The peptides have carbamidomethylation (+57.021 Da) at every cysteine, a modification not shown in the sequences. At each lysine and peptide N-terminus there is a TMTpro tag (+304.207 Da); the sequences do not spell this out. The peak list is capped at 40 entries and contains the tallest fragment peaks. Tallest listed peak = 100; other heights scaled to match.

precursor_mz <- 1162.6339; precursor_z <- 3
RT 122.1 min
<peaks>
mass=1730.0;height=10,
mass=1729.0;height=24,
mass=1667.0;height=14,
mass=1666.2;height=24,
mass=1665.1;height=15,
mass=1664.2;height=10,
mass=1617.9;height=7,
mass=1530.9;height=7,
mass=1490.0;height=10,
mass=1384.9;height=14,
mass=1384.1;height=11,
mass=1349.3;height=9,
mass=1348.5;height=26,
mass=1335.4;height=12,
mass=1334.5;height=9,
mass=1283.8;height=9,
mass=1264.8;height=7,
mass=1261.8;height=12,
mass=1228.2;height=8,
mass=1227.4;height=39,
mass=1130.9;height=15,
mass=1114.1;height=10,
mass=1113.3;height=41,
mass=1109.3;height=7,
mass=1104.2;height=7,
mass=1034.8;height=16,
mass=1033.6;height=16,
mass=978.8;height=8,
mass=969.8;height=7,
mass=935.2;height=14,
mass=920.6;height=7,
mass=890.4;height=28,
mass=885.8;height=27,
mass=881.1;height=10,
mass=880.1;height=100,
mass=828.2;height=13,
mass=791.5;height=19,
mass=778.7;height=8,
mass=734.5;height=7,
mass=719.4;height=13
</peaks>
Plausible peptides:
1) LEGDLKGPHVDVSGPDIDIEGPEGK, probability 99%
Modified residues: only the fixed ones; Explained intensity: 48%; Bond coverage: 12 of 24; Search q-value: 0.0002; From protein: Neuroblast differentiation-associated protein AHNAK (AHNAK, Q09666); Position in protein: 2411-2435; Protein's organism: Homo sapiens; Precursor neutral mass: 3484.880 Da
Assignments: 734.5 y4; 791.5 y5; 920.6 y6; 1033.6 y7; 1261.8 y9; 1530.9 y12; 1617.9 y13; 1384.1 y21^2; 719.4 b4; 1264.8 b6; 778.7 b9^2; 828.2 b10^2; 935.2 b12^2; 978.8 b13^2; 1113.3 b16^2; 1227.4 b18^2; 1283.8 b19^2; 1348.5 b20^2; 1490.0 b23^2; 969.8 b13-H2O^2; 1104.2 b16-H2O^2; 885.8 b11^2 or y20^3

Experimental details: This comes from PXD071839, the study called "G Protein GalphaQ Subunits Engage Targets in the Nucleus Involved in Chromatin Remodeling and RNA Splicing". Species: Homo sapiens. Sample conditions: strain: HEK293A; material: cells; extract: streptavidin pulldown of biotinylated proteins; multiplexed conditions: Galphaq(Q209L)-TurboID, Galphaq(wild type)-TurboID, TurboID-CaaX control. The protease used was trypsin. Mass spectrometer: Orbitrap Fusion. Fragmentation method: CID. Fragments were measured at unit resolution, so match them within 0.5 m/z.